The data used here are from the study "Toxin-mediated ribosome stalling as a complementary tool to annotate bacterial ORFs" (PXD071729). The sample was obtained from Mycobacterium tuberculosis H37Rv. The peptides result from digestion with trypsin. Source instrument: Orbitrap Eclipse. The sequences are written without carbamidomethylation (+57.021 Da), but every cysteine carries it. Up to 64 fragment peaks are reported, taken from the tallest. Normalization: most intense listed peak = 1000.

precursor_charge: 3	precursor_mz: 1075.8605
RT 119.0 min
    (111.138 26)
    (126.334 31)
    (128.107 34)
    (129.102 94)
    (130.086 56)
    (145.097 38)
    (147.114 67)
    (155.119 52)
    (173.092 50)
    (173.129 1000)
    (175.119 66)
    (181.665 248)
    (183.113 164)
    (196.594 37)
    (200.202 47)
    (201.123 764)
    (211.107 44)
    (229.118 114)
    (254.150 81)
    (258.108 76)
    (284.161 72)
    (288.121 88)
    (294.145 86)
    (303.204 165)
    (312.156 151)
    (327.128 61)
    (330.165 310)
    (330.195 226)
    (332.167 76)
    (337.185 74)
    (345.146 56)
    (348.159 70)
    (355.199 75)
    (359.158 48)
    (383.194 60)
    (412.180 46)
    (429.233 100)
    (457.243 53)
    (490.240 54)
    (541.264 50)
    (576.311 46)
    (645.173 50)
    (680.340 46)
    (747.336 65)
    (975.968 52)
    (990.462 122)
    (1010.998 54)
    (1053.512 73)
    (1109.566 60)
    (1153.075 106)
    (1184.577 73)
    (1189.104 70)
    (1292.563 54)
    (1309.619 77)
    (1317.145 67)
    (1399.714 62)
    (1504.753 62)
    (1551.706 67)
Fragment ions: 147.114 [y1]; 303.204 [y3]; 990.462 [y8]; 1309.619 [y10]; 1010.998 [y17++]; 1184.577 [y20++]; 201.123 [b2]; 330.165 [b3]; 429.233 [b4]; 129.102 [y1-H2O]; 130.086 [y1-NH3]; 747.336 [y6-NH3]; 183.113 [b2-H2O]; 312.156 [b3-H2O]; 1109.566 [b21-H2O++]; 173.129 [a2]; 145.097 [internal TA-CO]; 173.092 [internal TA]; 211.107 [internal VE-H2O]; 229.118 [internal VE]; 258.108 [internal ADA]; 288.121 [internal TAD]; 332.167 [internal IM[Oxidation]A]; 348.159 [internal SIM[Oxidation]]; 359.158 [internal TADA]
Potential peptides:
- TVEVTADAASIM[Oxidation]AIVADIERYPEW[Dioxidation]NEGVK (confidence 35%)
Neutral mass: 3224.560 Da